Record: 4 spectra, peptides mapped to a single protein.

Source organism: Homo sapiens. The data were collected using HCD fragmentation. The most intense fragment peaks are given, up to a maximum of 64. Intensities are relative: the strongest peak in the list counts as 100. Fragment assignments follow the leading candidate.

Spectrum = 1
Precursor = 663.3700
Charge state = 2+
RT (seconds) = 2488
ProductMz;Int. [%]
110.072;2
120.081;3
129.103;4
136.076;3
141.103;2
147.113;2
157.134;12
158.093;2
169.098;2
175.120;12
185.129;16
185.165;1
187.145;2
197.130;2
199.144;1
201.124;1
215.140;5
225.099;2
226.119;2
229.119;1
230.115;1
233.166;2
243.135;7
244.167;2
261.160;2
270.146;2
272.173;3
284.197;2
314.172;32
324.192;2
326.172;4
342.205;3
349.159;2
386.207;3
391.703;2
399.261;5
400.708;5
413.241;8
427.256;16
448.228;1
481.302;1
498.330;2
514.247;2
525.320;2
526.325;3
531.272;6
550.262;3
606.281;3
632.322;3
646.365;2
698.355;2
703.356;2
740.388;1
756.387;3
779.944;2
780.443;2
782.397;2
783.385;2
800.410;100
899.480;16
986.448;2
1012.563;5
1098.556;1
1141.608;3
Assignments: 175.120 is y1 | 531.272 is y5 | 632.322 is y6 | 703.356 is y7 | 800.410 is y8 | 400.708 is y8^2 | 899.480 is y9 | 1012.563 is y10 | 1141.608 is y11 | 185.129 is b2 | 314.172 is b3 | 427.256 is b4 | 526.325 is b5 | 158.093 is y1-NH3 | 514.247 is y5-NH3 | 782.397 is y8-H2O | 783.385 is y8-NH3 | 391.703 is y8-H2O^2 | 157.134 is a2 | 399.261 is a4 | 498.330 is a5 | 141.103 is internal PA-CO | 169.098 is internal PA | 197.130 is internal VP | 215.140 is internal IE-CO | 226.119 is internal PAG | 243.135 is internal IE | 270.146 is internal PAT | 324.192 is internal EIV-H2O | 342.205 is internal EIV
Interpretation: AIEIVPATPAGMR
Assignment confidence: 0.99

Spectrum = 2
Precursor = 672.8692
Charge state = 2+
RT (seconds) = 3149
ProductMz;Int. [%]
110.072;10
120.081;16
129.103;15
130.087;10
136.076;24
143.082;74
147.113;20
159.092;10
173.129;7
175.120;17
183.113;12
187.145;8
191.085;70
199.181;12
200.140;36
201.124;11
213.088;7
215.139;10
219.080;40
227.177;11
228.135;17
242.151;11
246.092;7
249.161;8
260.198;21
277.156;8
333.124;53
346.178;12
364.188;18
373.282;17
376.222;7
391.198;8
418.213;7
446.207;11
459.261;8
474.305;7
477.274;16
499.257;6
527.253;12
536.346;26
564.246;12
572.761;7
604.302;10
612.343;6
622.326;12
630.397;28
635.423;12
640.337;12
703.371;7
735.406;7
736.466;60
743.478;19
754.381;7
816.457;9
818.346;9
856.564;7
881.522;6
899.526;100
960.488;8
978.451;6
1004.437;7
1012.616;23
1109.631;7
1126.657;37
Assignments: 147.113 is y1 | 260.198 is y2 | 373.282 is y3 | 536.346 is y4 | 736.466 is y6 | 899.526 is y7 | 1012.616 is y8 | 1126.657 is y9 | 219.080 is b2 | 333.124 is b3 | 446.207 is b4 | 129.103 is y1-H2O | 130.087 is y1-NH3 | 881.522 is y7-H2O | 1109.631 is y9-NH3 | 191.085 is a2 | 418.213 is a4 | 173.129 is internal TV-CO | 183.113 is internal TV-H2O | 199.181 is internal II-CO | 200.140 is internal NL-CO | 201.124 is internal TV | 227.177 is internal II | 228.135 is internal NL | 246.092 is internal MN | 249.161 is internal LY-CO | 277.156 is internal LY | 346.178 is internal YTV-H2O | 364.188 is internal YTV | 376.222 is internal VYI | 391.198 is internal NLY | 477.274 is internal LYTV | 527.253 is internal YTVY | 136.076 is imm Y
Interpretation: SMNLYTVYIIK
Assignment confidence: 0.99

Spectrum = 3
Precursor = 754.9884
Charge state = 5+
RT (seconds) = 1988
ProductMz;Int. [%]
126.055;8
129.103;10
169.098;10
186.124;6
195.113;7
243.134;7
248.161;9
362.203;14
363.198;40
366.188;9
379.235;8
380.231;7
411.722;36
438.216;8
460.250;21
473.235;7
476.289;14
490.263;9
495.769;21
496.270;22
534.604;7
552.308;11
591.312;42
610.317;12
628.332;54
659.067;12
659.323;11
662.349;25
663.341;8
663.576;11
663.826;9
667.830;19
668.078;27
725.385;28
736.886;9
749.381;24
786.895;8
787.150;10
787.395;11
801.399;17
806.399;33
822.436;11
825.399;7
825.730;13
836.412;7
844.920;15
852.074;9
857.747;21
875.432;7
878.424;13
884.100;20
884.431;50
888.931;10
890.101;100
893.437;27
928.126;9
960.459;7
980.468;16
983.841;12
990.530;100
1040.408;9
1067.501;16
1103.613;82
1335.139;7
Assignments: 248.161 is y2 | 362.203 is y3 | 490.263 is y4 | 591.312 is y5 | 662.349 is y6 | 749.381 is y7 | 806.399 is y8 | 893.437 is y9 | 980.468 is y10 | 1067.501 is y11 | 825.399 is y24^3 | 857.747 is y25^3 | 890.101 is y26^3 | 186.124 is b2 | 628.332 is b6 | 725.385 is b7 | 363.198 is b7^2 | 822.436 is b8 | 411.722 is b8^2 | 460.250 is b9^2 | 990.530 is b10 | 495.769 is b10^2 | 1103.613 is b11 | 552.308 is b11^2 | 129.103 is y1-H2O | 473.235 is y4-NH3 | 366.188 is y7-H2O^2 | 875.432 is y9-H2O | 438.216 is y9-H2O^2 | 169.098 is b2-NH3 | 610.317 is b6-H2O | 195.113 is internal PP | 243.134 is internal LE | 379.235 is internal PPAL | 476.289 is internal PPPAL | 496.270 is b10^2 isotope | 825.730 is y24^3 isotope
Interpretation: GKLEEAPPPALPPPPRPVADKDTSNESSSGSATQNTK
Assignment confidence: 0.99

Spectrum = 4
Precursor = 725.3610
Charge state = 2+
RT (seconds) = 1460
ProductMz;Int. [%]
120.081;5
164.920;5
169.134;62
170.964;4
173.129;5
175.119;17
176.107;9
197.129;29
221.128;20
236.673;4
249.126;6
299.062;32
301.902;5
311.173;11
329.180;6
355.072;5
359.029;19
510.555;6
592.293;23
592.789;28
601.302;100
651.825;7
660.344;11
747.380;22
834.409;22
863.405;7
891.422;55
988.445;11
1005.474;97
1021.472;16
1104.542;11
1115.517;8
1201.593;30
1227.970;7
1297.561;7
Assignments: 175.119 is y1 | 660.344 is y6 | 747.380 is y7 | 834.409 is y8 | 891.422 is y9 | 1005.474 is y10 | 1104.542 is y11 | 1201.593 is y12 | 601.302 is y12^2 | 651.825 is y13^2 | 249.126 is b2 | 988.445 is y10-NH3 | 592.293 is y12-H2O^2 | 592.789 is y12-NH3^2 | 221.128 is a2 | 169.134 is internal PV-CO | 197.129 is internal PV | 311.173 is internal PVN | 120.081 is imm F
Interpretation: FTPVNGSSGNQSVR
Assignment confidence: 0.99

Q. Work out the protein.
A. Muscarinic acetylcholine receptor M4 (CHRM4, P08173).

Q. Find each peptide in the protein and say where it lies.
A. FTPVNGSSGNQSVR (4-17), SMNLYTVYIIK (85-95), GKLEEAPPPALPPPPRPVADKDTSNESSSGSATQNTK (270-306), AIEIVPATPAGMR (356-368).

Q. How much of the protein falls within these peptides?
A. Sequence coverage is 16% (75 of 479 residues).